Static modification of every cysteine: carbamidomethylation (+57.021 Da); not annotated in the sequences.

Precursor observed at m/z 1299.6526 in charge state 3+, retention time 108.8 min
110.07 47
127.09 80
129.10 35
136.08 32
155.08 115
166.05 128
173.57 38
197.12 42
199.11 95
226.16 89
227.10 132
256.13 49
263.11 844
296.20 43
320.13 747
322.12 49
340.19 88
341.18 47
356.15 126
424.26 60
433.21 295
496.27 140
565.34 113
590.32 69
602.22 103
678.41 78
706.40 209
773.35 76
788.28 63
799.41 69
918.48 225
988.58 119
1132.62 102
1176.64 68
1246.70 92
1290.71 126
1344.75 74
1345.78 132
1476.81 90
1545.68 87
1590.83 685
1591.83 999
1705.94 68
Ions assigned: 166.05 [y1 +M(ox)] | 263.11 [y2 +P] | 320.13 [y3 +G] | 433.21 [y4 +L] | 496.27 [b5] | 706.40 [b7 +PL] | 918.48 [b9 +PD] | 1132.62 [b11 +TI] | 1344.75 [b13 +IV] | 1590.83 [b15 +MD] | 199.11 [y2-CH4SO] | 256.13 [y3-CH4SO] | 127.09 [internal GP-CO] | 155.08 [internal GP] | 226.16 [internal PK] | 227.10 [internal PE] | 296.20 [internal PVV] | 340.19 [internal PEI] | 341.18 [internal DPK] | 356.15 [internal PEE] | 424.26 [internal PVVQ] | 565.34 [internal PKPEI] | 1591.83 [b15 isotope]
Putative IDs:
1. RGPANPLPDTIIVMDPKPEIPVVQPEEMDEGVLGPM(ox), 90%
Modifications: oxidation on M36
Chemical formula: C171H278N42O55S3
Error: -1.3 ppm
Bonds covered: 10 of 35
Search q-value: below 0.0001
Protein: 40S ribosomal protein S3 (RPS3, S8EZS1)
Order taken from the database: R1-N5, P6-L7, P8-D9, T10-I11, I12-V13, M14-D15, P16-V32

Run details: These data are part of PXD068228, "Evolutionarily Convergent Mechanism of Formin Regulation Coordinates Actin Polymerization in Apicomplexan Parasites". The biological material was derived from Toxoplasma gondii ME49. The peptides come from proteins digested with trypsin. The spectra were recorded on Orbitrap Eclipse.